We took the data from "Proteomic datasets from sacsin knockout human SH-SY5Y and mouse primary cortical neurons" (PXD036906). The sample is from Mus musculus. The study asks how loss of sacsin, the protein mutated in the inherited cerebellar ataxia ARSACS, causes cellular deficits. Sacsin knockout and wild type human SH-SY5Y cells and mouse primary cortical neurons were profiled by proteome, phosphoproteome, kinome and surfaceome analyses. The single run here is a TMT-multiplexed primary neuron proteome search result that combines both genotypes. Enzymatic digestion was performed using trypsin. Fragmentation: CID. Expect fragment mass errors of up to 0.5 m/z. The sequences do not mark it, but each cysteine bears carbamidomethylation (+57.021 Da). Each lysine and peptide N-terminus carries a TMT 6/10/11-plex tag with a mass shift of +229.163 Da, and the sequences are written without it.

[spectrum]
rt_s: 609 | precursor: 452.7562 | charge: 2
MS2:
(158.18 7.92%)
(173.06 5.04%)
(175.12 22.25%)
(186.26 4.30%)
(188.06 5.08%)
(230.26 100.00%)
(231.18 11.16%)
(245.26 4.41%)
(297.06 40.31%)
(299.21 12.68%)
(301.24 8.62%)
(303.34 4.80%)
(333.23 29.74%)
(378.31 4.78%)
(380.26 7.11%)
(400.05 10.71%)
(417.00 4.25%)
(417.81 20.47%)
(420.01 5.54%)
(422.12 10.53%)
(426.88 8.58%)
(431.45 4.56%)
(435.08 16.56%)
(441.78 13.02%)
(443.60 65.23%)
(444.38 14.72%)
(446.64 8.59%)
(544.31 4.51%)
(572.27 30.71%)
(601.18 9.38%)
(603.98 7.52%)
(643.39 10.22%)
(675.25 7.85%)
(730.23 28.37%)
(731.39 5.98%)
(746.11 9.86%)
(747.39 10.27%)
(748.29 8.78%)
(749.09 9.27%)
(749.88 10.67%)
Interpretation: AAAEASR (confidence 0.95)
Modifications: only the fixed ones
Theoretical neutral mass: 903.4977 Da
Error: +0.2 ppm
Share of listed intensity explained: 30%
Cleavages seen: 4 of 6
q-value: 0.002
Residues the ladder does not order: A2-E4
Peaks accounted for: 158.18 y1-NH3, 175.12 y1, 245.26 y2-NH3, 301.24 b1, 333.23 y3, 443.60 p-H2O++, 544.31 a4, 572.27 b4, 643.39 b5